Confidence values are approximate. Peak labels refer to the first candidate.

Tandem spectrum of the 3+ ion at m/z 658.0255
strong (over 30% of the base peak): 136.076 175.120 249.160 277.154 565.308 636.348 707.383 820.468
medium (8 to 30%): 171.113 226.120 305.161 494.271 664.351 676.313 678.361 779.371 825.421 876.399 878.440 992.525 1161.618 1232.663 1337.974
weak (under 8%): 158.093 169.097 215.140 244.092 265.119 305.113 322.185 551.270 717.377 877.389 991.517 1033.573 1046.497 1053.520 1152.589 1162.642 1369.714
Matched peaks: 136.076 (imm(Y)); 707.383 (y7); 249.160 (a2); 820.468 (y8); 636.348 (y6); 277.154 (b2); 175.120 (y1); 565.308 (y5); 1232.663 (y12); 676.313 (internal PQHAQN); 1161.618 (y11); 226.120 (internal PQ); 494.271 (y4); 305.161 (y2-NH3); 322.185 (y2); 1053.520 (b9); 1369.714 (y13); 1033.573 (y10); 265.119 (internal YT); 158.093 (y1-NH3); 1152.589 (b10)
Suggested sequence: IYTPQHAQNVLAAATAFR
Posterior probability: 90%
PTMs: none
Chemical formula: C89H138N26O25
Theoretical neutral mass: 1971.0326 Da
Bonds covered: 13 of 17
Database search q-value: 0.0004
Protein: Nucleoporin NUP82 (SMACR_05282, A0A8S8ZLS3)
Location: 558-575
Organism: Sordaria macrospora

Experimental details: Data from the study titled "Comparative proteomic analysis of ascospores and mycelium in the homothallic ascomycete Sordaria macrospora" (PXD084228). Species: Sordaria macrospora. Mycelium (liquid SWG, 4 days) or ascospores (solid SWG, 9-12 days) ground in liquid nitrogen, lysed; 12% SDS-PAGE lanes cut into 6 slices, in-gel digestion, C18 STAGE tips; nanoLC C18 on Q Exactive HF, data-dependent top-10 HCD. Recorded for this sample: genotype: wild type; medium: SWG medium. Digestion of the proteins employed trypsin. Instrument: Q Exactive HF; fragmentation: HCD.